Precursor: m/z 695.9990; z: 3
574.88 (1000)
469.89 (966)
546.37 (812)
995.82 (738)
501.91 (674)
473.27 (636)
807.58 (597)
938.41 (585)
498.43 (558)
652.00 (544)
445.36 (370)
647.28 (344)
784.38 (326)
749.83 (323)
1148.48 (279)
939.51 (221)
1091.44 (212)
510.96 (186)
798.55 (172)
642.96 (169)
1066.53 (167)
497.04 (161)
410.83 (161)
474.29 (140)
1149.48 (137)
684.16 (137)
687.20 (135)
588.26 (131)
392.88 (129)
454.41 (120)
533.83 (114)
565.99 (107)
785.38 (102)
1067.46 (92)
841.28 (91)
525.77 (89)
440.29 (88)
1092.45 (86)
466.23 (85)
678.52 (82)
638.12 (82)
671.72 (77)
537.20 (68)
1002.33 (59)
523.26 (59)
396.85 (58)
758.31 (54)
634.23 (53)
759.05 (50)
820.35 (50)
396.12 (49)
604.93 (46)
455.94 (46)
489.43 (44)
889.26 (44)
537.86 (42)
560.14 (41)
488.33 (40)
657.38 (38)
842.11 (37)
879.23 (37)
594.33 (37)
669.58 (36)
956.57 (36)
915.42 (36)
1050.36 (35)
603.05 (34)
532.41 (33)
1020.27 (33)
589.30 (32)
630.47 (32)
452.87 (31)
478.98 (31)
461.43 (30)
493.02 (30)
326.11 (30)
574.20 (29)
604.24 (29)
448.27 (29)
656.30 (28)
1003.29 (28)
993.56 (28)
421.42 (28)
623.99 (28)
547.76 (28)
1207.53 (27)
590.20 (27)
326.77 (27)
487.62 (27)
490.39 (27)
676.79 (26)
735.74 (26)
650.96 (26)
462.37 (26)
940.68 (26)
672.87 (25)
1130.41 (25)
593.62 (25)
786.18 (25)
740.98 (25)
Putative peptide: [TMT6plex]-SHS[Phospho]QASLAGPGPVDPSNR
ID confidence: 70%
Could also be: [TMT6plex]-S[Phospho]HSQASLAGPGPVDPSNR, probability 25%
Taxon: Homo sapiens
Ions assigned under the best match: 473.27 = y4 | 588.26 = y5 | 687.20 = y6 | 784.38 = y7 | 392.88 = y7++ | 841.28 = y8 | 938.41 = y9 | 469.89 = y9++ | 498.43 = y10++ | 1066.53 = y11 | 533.83 = y11++ | 820.35 = b5 | 410.83 = b5++ | 510.96 = b7++ | 1091.44 = b8 | 546.37 = b8++ | 1148.48 = b9 | 574.88 = b9++ | 652.00 = b11++ | 749.83 = b13++ | 807.58 = b14++ | 956.57 = b17++ | 523.26 = b3-H3PO4 | 326.11 = b4-H3PO4++ | 993.56 = b8-H3PO4 | 525.77 = b9-H3PO4++ | 565.99 = b9-H2O++ | 574.20 = b10-H3PO4++ | 642.96 = b11-H2O++ | 758.31 = b14-H3PO4++ | 798.55 = b14-H2O++ | 474.29 = y4 isotope | 589.30 = y5 isotope | 785.38 = y7 isotope | 842.11 = y8 isotope | 939.51 = y9 isotope | 1067.46 = y11 isotope | 1092.45 = b8 isotope | 1149.48 = b9 isotope

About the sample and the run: The sample material stems from Homo sapiens. Sample conditions: strain: HEK293T; material: cells; extract: phosphopeptide enrichment (Fe-NTA); fraction: 4. Digestion protease: trypsin. Fragmentation was carried out by CID, with Orbitrap Fusion Lumos as the instrument. Expect fragment mass errors of up to 0.5 m/z.